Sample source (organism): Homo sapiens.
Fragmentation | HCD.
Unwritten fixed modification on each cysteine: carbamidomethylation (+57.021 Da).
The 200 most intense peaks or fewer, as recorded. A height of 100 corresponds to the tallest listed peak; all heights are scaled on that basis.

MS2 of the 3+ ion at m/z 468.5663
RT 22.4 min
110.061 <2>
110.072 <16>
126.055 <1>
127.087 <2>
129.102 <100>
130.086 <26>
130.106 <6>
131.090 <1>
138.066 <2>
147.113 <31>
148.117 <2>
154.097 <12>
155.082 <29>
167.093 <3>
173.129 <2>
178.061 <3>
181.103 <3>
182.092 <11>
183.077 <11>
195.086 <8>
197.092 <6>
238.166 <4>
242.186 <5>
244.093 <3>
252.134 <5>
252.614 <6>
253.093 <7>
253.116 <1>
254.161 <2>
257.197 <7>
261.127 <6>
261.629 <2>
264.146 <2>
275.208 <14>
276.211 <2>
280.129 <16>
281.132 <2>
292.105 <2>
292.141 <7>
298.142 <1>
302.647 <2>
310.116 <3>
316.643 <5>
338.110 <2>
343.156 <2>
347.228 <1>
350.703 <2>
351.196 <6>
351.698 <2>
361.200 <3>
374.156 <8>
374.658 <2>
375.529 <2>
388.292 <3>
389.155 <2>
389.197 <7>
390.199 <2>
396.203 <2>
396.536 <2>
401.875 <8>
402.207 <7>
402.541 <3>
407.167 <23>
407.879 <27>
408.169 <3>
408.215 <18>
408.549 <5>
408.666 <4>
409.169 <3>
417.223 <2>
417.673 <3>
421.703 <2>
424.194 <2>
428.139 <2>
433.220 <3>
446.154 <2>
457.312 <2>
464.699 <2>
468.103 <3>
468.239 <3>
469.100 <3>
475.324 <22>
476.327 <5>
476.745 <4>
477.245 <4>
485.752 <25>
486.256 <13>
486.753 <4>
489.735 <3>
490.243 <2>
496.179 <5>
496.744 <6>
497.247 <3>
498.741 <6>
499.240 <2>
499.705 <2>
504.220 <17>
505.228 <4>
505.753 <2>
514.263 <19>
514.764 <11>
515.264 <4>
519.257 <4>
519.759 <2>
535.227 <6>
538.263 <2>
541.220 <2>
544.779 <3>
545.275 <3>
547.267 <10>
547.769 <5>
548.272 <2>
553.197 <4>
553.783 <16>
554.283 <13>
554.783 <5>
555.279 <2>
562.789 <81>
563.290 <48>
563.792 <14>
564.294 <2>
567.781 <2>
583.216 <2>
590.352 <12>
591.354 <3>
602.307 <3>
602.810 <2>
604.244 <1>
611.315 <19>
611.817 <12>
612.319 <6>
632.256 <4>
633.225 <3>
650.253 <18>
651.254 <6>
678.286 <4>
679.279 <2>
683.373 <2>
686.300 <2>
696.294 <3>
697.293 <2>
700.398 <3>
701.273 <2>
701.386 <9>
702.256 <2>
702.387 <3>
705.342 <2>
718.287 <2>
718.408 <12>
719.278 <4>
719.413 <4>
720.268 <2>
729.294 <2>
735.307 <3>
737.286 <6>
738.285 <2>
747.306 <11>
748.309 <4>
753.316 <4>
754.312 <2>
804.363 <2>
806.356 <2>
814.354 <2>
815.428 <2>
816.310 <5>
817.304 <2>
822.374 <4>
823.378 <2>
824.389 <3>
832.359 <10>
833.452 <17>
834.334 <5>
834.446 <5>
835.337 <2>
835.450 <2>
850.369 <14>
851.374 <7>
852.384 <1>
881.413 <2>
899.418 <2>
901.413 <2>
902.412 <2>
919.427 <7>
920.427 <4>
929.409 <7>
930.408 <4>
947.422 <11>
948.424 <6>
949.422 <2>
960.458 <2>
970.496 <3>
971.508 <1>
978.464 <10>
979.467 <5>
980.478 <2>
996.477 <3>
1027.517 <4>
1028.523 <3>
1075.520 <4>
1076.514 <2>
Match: [Gln->pyro-Glu]-QAPPGHDQDSLKK
Certainty: 0.99
Alternatives: none
Elemental formula: C60H94N18O21
Monoisotopic mass: 1402.6841 Da
Share of listed intensity explained: 67%
Bonds covered: 11 of 12
From protein: Golgi-associated PDZ and coiled-coil motif-containing protein (GOPC, Q9HD26)
Position in protein: 267-279
Peak identities: y1 +K = 147.11, y2 +K = 275.21, y3 +L = 388.29, y4 +S = 475.32, y4++ = 238.17, y5 +D = 590.35, y6 +Q = 718.41, y7++ +D = 417.22, y8 +H = 970.50, y8++ = 485.75, y9 +G = 1027.52, y9++ = 514.26, y10++ +P = 562.79, y10+++ = 375.53, y11++ +P = 611.32, y11+++ = 407.88, b2 +[Gln->pyro-Glu]-QA = 183.08, b3 +P = 280.13, b8 = 814.35, y1-H2O = 129.10, y1-NH3 = 130.09, y2-H2O = 257.20, y4-H2O = 457.31, y6-H2O = 700.40, y6-NH3 = 701.39, y6-H2O++ = 350.70, y6-NH3++ = 351.20, y7-H2O = 815.43, y8-H2O++ = 476.75, y9-NH3++ = 505.75, y10-H2O++ = 553.78, y11-H2O++ = 602.31, b10-H2O++ = 499.71, a2 = 155.08, a3 = 252.13, internal-GH-CO = 167.09, internal-GH = 195.09, internal-LK = 242.19, internal-DQ = 244.09, internal-HD = 253.09, internal-PGH = 292.14, internal-GHD = 310.12, internal-PPGH = 389.20, internal-PGHD = 407.17, internal-DQDS = 446.15, internal-HDQD = 496.18, internal-PPGHD = 504.22, internal-PGHDQ = 535.23, internal-PGHDQD = 650.25, imm(H) = 110.07, y1-H2O M+1 = 130.11, y1-NH3 M+1 = 131.09, y1 M+1 = 148.12, y2 M+1 = 276.21, b3 M+1 = 281.13, y6-NH3++ M+1 = 351.70, internal-PPGH M+1 = 390.20, internal-PGHD M+1 = 408.17, y11+++ M+1 = 408.22, y11+++ M+2 = 408.55, y4 M+1 = 476.33, y8-H2O++ M+1 = 477.25, y8++ M+1 = 486.26, y8++ M+2 = 486.75, internal-PPGHD M+1 = 505.23, y9++ M+1 = 514.76, y9++ M+2 = 515.26, y10-H2O++ M+1 = 554.28, y10-H2O++ M+2 = 554.78, y10++ M+1 = 563.29, y10++ M+2 = 563.79, y10++ M+3 = 564.29, y5 M+1 = 591.35, y11-H2O++ M+1 = 602.81, y11++ M+1 = 611.82, y11++ M+2 = 612.32, internal-PGHDQD M+1 = 651.25, y6-NH3 M+1 = 702.39, y6 M+1 = 719.41, y9 M+1 = 1028.52